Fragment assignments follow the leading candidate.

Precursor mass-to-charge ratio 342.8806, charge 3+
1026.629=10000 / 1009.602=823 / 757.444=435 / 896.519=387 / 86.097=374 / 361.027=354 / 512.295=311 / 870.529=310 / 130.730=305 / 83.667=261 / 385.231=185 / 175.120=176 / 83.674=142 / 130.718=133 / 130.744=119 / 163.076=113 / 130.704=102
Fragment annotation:
- y1, 175.120
- y7, 757.444
- b5, 512.295
- y3-NH3, 385.231
- y8-NH3, 896.519
- p, 1026.629
- imm L/I, 86.097
Shortlist:
1. IRAGNLARR, 0.90
Monoisotopic mass: 1025.6206 Da
Share of listed intensity explained: 82%
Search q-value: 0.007
Protein's organism: Homo sapiens
Precursor neutral mass: 1025.620 Da

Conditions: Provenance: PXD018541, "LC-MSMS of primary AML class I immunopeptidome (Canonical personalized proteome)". Species of origin: Homo sapiens. The peptides were analyzed without enzymatic digestion. Note that the instrument was Q Exactive HF.